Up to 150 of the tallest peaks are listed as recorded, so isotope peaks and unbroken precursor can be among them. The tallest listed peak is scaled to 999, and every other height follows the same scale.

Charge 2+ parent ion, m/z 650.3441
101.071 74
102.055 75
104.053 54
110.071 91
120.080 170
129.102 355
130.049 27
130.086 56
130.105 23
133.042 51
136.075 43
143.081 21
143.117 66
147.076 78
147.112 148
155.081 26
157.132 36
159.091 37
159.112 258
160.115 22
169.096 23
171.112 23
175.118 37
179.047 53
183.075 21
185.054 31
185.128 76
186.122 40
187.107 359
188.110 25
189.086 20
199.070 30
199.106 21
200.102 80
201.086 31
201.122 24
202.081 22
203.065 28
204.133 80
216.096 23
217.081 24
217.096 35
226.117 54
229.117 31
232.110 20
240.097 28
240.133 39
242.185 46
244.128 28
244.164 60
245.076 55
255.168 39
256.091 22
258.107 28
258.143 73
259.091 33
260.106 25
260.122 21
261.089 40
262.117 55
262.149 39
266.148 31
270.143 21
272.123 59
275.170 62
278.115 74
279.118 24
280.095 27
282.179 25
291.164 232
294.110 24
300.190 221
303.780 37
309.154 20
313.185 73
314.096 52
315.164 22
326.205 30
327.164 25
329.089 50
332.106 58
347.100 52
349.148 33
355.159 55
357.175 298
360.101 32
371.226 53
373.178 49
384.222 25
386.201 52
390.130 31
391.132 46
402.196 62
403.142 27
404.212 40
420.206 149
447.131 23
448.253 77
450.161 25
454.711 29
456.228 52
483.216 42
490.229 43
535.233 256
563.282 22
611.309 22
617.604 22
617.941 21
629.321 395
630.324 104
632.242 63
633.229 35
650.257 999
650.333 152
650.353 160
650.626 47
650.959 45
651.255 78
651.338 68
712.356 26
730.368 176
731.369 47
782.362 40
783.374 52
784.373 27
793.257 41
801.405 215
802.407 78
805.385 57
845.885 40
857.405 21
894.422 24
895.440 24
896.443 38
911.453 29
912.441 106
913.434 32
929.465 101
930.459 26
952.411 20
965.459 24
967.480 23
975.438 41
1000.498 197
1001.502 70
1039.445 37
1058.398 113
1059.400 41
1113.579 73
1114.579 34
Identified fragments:
ion	m/z
y1 +K	147.112
y2 +Q	275.170
y3 +E	404.212
y5 +PQ	629.321
y6 +T	730.368
y7 +A	801.405
y8 +Q	929.465
y9 +A	1000.498
y10 +L	1113.579
b2 +SV	187.107
b3 +L	300.190
b4 +A	371.226
y1-18	129.102
y1-17	130.086
y2-17	258.143
y3-18	386.201
y5-18	611.309
y6-18	712.356
y6-17^2+	357.175
y8-18	911.453
y8-17	912.441
y8-18^2+	456.228
b2-18	169.096
b3-18	282.179
a2	159.112
ATP internal	270.143
TPQ-18 internal	309.154
LAQ internal	313.185
TPQ internal	327.164
PQE internal	355.159
LAQA internal	384.222
PQEQ internal	483.216
immonium Q	101.071
immonium E	102.055
y1-18 M+1	130.105
a2 M+1	160.115
b2 M+1	188.110
y5 M+1	630.324
y6 M+1	731.369
y7 M+1	802.407
y9 M+1	1001.502
y10 M+1	1114.579
Proposed peptide: SVLAQATPQEQK
Match confidence: near certain, 99%
Alternatives: none in contention
Mods: none | Calculated mass: 1298.6830 Da | Backbone bonds with an ion: 9 of 11 | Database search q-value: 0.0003 | Measured neutral mass: 1298.674 Da | Cleavage: one end was not made by the enzyme

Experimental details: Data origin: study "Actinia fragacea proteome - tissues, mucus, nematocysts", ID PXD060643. The specimen is from Actinia fragacea. The peptides come from proteins digested with trypsin. Spectra were acquired by HCD fragmentation; the instrument was Q Exactive HF.